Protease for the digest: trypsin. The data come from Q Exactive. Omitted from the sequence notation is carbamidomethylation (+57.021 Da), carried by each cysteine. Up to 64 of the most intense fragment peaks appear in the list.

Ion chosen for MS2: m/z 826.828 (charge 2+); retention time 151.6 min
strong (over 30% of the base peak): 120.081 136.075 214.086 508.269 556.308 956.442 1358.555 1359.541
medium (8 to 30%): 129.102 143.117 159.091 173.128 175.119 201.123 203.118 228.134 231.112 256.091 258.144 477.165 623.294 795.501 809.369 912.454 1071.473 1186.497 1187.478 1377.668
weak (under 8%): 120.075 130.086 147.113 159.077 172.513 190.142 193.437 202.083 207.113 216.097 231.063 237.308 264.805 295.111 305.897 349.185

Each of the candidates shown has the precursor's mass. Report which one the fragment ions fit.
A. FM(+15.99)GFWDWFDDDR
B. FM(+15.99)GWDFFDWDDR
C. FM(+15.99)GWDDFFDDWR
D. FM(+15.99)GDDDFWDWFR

D - FM(+15.99)GDDDFWDWFR. The number of matched b and y ions is 3 for A, 3 for B, 3 for C and 9 for D.

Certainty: 0.99
Ions assigned:
- 120.081: imm. F
- 159.091: imm. W
- 175.119: y1
- 231.063: int(DD)
- 231.112: b2-CH4SO
- 295.111: b2
- 508.269: y3
- 623.294: y4
- 809.369: y5
- 956.442: y6
- 1071.473: y7
- 1186.497: y8
- 1358.555: y10